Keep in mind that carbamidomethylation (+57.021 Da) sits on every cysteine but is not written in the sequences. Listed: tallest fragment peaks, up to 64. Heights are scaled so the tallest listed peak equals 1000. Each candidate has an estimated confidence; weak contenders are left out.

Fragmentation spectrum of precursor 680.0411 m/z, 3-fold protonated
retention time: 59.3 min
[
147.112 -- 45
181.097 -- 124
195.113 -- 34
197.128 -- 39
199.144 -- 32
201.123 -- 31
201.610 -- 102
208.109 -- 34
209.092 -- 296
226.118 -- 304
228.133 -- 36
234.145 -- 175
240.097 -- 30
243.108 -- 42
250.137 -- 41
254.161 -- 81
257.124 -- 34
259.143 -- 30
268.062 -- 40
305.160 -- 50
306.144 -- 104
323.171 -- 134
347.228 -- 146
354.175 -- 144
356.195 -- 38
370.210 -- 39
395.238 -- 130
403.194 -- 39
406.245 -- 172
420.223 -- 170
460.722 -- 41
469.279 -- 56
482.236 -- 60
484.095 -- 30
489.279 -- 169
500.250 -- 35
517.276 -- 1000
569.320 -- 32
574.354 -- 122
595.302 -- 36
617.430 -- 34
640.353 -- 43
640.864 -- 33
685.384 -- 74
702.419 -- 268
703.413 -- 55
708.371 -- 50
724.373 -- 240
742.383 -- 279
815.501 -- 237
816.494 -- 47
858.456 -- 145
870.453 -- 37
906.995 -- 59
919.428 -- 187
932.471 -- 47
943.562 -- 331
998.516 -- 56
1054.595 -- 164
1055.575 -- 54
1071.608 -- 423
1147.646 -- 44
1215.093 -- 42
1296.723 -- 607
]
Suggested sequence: QPPPPPQPQQQIQNILSK
Reliability: 99%
PTMs: none | Calculated mass: 2037.1007 Da | Precursor error: +0.4 ppm | Cleavages seen: 13 of 17 | Protein: PiggyBac transposable element-derived protein domain-containing protein (GSPATT00016299001, A0DEK6) | Position in protein: 241-258 | Taxon: Paramecium tetraurelia | Observed mass: 2037.101 Da
What each peak is: y1+ at 147.112, internal PP at 195.113, internal LS at 201.123, b2-H2O+ at 208.109, b2-NH3+ at 209.092, b2+ at 226.118, internal NI at 228.133, y2+ at 234.145, internal QN at 243.108, internal QQ at 257.124, b3-H2O+ at 305.160, b3-NH3+ at 306.144, b3+ at 323.171, y3+ at 347.228, internal QPQ at 354.175, internal IQN at 356.195, internal QQI at 370.210, b4-NH3+ at 403.194, b4+ at 420.223, internal IQNI at 469.279, internal QPQQ at 482.236, a5+ at 489.279, b5-NH3+ at 500.250, b5+ at 517.276, y5+ at 574.354, y11-NH3++ at 640.353, y6-NH3+ at 685.384, y6+ at 702.419, b7-H2O+ at 724.373, b7+ at 742.383, y7+ at 815.501, y16++ at 906.995, y8+ at 943.562, y9-NH3+ at 1054.595, y9+ at 1071.608, y11+ at 1296.723

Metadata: This one is from Paramecium tetraurelia. Digestion: trypsin. Instrument used: timsTOF Pro 2.